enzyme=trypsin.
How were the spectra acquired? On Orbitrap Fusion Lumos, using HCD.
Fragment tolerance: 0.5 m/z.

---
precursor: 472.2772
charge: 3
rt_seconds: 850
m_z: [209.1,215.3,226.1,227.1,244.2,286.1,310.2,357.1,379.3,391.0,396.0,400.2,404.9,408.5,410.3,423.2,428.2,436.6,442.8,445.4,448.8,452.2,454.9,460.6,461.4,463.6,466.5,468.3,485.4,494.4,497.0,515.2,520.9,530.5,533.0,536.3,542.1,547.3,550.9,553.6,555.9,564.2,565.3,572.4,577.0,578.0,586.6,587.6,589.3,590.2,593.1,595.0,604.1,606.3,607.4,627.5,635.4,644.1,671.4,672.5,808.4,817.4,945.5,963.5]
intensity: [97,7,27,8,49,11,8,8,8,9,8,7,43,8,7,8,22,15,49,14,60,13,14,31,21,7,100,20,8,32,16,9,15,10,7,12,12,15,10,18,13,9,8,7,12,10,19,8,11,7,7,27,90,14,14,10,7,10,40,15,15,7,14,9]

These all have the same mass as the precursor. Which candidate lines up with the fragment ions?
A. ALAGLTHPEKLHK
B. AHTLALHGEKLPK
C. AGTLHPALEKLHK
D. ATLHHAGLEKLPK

Answer B: AHTLALHGEKLPK.

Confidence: confident
Explained peaks: b2 209.1, y2-H2O 226.1, y2 244.2, b3 310.2, y7++ 404.9, b4 423.2, y12+++ 448.8, precursor-H2O+++ 466.5, y4 485.4, b5 494.4, y9++ 497.0, b10-H2O++ 520.9, y10++ 553.6, b11++ 586.6, y11-H2O++ 595.0, y11++ 604.1, y6 671.4, y7 808.4